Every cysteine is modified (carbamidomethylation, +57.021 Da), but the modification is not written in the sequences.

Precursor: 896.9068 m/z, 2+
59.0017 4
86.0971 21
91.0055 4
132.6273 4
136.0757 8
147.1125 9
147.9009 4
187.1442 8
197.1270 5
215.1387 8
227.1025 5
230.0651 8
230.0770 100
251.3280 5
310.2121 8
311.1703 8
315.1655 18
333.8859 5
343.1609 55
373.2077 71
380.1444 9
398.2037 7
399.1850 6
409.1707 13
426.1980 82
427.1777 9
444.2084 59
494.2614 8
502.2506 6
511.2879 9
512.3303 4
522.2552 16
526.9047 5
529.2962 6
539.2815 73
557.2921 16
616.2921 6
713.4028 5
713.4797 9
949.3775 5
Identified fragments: 147.11 -> y1 +K; 373.21 -> y3 +PE; 502.25 -> y4 +E; 616.29 -> y5 +N; 230.08 -> b2 +DN; 343.16 -> b3 +L; 444.21 -> b4 +T; 557.29 -> b5 +L; 426.20 -> b4-H2O; 427.18 -> b4-NH3; 539.28 -> b5-H2O; 315.17 -> a3; 529.30 -> a5; 187.14 -> internal-LT-CO; 197.13 -> internal-LT-H2O; 215.14 -> internal-LT; 227.10 -> internal-EP; 86.10 -> imm(L/I)
First choice: DNLTLWTSDMNEPEK 99%
PTMs: none
Molecular formula: C76H117N19O29S
Precursor error: +0.3 ppm
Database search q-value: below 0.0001
From protein: Protein BMH2 (CNAG_05235, J9VS17)
Position in protein: 226-240
Protein's organism: Cryptococcus neoformans
Order not shown by the fragments: D1-N2, W6-M10, P13-E14

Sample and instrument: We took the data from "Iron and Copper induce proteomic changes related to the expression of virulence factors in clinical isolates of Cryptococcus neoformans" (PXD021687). Sample source (organism): Cryptococcus neoformans VNI. Sample details: strain: clinical isolate 2807 (VNI); material: cytoplasmic protein extract of yeast cells; medium: minimal medium. Protease: trypsin. Spectrometer: Q Exactive HF.